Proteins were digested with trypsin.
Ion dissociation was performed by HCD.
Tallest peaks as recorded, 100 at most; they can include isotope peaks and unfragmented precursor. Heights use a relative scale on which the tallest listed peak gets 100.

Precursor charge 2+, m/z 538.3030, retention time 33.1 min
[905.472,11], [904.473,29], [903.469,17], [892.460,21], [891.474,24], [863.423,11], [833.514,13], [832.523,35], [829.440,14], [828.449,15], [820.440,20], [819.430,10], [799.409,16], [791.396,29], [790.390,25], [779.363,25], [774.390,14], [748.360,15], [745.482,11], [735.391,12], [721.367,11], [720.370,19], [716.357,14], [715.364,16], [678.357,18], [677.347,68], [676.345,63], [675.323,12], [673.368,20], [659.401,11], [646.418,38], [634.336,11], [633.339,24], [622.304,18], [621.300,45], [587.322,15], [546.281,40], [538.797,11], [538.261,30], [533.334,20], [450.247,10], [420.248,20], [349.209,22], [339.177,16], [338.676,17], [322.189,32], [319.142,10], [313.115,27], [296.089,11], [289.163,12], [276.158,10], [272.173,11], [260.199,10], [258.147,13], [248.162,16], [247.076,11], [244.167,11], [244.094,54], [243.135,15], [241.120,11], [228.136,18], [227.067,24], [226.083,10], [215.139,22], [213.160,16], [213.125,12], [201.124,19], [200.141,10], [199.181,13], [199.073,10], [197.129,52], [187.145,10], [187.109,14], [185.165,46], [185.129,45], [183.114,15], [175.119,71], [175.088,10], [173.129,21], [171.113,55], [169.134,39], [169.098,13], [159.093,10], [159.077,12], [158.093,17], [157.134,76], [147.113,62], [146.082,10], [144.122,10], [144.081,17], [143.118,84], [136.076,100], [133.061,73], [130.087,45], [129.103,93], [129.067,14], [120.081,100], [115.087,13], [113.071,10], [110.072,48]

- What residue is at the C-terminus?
  K = lysine.

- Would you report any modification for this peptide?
  No modifications to list.

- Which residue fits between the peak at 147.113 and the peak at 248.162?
  The gap comes to 101.049. The residue that fits is threonine (T), residue mass 101.048.

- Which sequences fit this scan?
  DQSVLLATTK
Posterior probability: 0.99

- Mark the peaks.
  129.103 is y1-H2O | 147.113 is y1 | 244.094 is b2 | 130.087 is y1-NH3 | 646.418 is y6 | 832.523 is y8 | 313.115 is b3-H2O | 227.067 is b2-NH3 | 349.209 is y3 | 533.334 is y5 | 420.248 is y4 | 248.162 is y2 | 828.449 is b8 | 745.482 is y7 | 226.083 is b2-H2O
Probable co-eluting peptide: AVLNPEQFR, charge 2, m/z 537.29; its peaks: 171.113 is b2 | 175.119 is y1 | 322.189 is y2 | 450.247 is y3 | 676.345 is y5 | 790.390 is y6 | 903.469 is y7